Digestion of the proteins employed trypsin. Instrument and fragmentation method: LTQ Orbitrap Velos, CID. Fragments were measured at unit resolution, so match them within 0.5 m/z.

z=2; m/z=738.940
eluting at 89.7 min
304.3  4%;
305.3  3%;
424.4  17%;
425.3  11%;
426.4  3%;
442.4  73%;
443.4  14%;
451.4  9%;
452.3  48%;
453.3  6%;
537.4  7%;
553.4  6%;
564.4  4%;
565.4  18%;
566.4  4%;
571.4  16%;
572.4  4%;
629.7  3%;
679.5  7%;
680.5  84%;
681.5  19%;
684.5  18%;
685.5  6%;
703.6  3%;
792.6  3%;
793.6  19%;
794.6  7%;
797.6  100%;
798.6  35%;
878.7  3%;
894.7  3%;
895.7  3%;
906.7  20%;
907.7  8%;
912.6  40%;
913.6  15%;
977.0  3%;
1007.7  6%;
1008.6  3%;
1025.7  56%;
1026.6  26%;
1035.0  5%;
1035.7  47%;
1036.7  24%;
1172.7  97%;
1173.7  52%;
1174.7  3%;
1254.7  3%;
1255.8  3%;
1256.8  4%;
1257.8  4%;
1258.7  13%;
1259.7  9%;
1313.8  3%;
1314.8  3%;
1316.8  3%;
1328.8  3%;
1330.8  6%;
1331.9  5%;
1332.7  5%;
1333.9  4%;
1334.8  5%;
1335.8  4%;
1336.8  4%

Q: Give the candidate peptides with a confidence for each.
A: [+304.2054]-FLDLLEPLGR
Certainty: 99%

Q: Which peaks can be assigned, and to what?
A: 424.4 = a1 or y4-H2O; 442.4 = y4; 443.4 = y4 isotope; 452.3 = b1; 453.3 = b1 isotope; 537.4 = a2; 553.4 = y5-H2O; 565.4 = b2; 566.4 = b2 isotope; 571.4 = y5; 572.4 = y5 isotope; 680.5 = b3; 681.5 = b3 isotope; 684.5 = y6; 685.5 = y6 isotope; 793.6 = b4; 794.6 = b4 isotope; 797.6 = y7; 798.6 = y7 isotope; 878.7 = a5; 906.7 = b5; 907.7 = b5 isotope; 912.6 = y8; 913.6 = y8 isotope; 1025.7 = y9; 1026.6 = y9 isotope; 1035.7 = b6; 1036.7 = b6 isotope